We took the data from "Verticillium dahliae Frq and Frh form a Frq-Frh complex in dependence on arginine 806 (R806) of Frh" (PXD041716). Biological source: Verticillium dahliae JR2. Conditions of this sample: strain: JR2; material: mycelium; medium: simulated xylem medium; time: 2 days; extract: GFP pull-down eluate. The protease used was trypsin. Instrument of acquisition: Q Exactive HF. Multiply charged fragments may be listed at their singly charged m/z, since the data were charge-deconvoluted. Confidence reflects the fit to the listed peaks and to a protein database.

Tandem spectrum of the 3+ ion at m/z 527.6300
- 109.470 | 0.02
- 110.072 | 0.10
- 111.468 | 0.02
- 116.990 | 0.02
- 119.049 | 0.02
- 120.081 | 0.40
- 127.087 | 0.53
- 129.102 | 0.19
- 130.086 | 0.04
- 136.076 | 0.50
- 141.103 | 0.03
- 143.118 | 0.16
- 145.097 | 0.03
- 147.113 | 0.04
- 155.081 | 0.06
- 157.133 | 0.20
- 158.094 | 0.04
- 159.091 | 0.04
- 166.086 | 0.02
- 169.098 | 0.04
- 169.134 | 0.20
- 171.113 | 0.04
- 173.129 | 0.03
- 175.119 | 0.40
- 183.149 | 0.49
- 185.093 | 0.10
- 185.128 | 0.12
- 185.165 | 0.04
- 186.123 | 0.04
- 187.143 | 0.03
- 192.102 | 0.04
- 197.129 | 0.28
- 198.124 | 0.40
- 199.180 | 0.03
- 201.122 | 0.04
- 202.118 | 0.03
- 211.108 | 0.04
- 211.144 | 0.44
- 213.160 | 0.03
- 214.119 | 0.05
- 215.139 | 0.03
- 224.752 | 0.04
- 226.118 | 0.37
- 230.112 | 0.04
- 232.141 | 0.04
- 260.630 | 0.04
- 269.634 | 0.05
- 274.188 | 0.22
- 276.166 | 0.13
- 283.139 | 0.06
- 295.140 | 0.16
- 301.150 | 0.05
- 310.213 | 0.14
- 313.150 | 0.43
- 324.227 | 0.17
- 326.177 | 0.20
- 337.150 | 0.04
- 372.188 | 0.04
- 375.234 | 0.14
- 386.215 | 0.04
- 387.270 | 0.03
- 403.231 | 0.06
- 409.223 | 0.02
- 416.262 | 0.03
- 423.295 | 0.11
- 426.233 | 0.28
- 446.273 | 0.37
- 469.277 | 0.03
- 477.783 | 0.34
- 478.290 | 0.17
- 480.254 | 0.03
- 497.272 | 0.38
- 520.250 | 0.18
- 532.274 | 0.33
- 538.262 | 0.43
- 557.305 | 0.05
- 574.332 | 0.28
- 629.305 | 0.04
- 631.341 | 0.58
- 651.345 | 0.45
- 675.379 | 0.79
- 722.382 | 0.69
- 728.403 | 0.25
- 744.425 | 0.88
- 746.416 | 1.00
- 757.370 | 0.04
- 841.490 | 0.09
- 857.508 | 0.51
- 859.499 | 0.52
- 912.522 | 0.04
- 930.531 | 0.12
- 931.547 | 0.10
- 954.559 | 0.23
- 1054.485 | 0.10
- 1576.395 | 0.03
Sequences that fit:
* (+57.02)-PAPSQLAIATQAVTR, probability 85%
Chemical formula: C68H117N21O22
Monoisotopic mass: 1579.8682 Da
Precursor mass error: -0.0 ppm
Explained intensity: 55%
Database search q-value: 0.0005
Neutral mass: 1579.868 Da
Fragment matches:
a1: 127.087
AP-CO internal: 141.103
AV-CO internal: 143.118
b1: 155.081
LA-CO internal: 157.133
y1-NH3: 158.094
AP internal: 169.098
AV internal: 171.113
VT-CO internal: 173.129
y1: 175.119
PS internal: 185.093
LA internal: 185.128
a2: 198.124
VT internal: 201.122
TQ-CO internal: 202.118
b2: 226.118
TQ internal: 230.112
y2: 276.166
ATQ-H2O internal: 283.139
PSQ-H2O internal: 295.140
ATQ internal: 301.150
PSQ internal: 313.150
ATQA internal: 372.188
y3: 375.234
PSQL internal: 426.233
y4: 446.273
PSQLA internal: 497.272
b5-H2O: 520.250
b5: 538.262
y5-NH3: 557.305
y5: 574.332
b6: 651.345
y6: 675.379
b7: 722.382
y7-H2O: 728.403
y7: 746.416
y8-H2O: 841.490
y8: 859.499
y9-H2O: 912.522
y9: 930.531